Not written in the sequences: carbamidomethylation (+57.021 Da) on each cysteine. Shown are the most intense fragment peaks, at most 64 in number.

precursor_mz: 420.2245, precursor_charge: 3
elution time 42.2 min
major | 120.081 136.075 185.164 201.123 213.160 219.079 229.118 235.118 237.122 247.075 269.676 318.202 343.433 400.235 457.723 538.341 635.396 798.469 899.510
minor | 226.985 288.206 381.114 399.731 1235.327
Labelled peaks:
ion	m/z
y2	288.206
y4	538.341
y4++	269.676
y5	635.396
y5++	318.202
y6	798.469
y6++	399.731
y7	899.510
b2	247.075
a2	219.079
int. DL-CO	201.123
int. DL	229.118
int. PH	235.118
immonium Y	136.075
Interpretation: MDLTYPHILR - 99%
Chemical formula: C57H91N15O15S | Monoisotopic mass: 1257.6540 Da | Precursor mass error: -1.8 ppm | Backbone bonds with an ion: 6 of 9 | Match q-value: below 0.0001 | Precursor neutral mass: 1257.652 Da | Order taken from the database: M1-D2, H7-I8, L9-R10

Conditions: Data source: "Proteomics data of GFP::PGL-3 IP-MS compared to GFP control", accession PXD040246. Biological source: Caenorhabditis elegans. The protein sample was treated with trypsin for digestion. MS2 spectra: HCD, acquired on Orbitrap Exploris 480.